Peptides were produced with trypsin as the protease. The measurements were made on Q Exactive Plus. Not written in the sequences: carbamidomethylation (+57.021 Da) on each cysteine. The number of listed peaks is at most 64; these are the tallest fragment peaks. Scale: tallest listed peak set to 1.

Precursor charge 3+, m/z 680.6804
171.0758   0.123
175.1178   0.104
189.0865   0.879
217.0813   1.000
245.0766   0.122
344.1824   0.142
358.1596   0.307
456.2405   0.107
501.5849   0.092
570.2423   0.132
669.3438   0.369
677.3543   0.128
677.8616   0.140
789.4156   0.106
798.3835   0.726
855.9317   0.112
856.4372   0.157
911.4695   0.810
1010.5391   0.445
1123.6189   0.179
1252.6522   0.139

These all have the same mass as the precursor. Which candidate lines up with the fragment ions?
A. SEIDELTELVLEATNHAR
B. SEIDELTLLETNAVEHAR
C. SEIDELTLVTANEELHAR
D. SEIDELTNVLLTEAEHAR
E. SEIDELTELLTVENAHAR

The answer is A.

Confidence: very strong, 99%
Assignments:
175.1178,y1
669.3438,y6
798.3835,y7
911.4695,y8
456.2405,y8^2
1010.5391,y9
1123.6189,y10
1252.6522,y11
677.3543,y12^2
855.9317,y15^2
217.0813,b2
789.4156,y14-H2O^2
189.0865,a2
245.0766,internal-DE
344.1824,internal-ELT
358.1596,internal-EID
677.8616,y12^2 iso1
856.4372,y15^2 iso1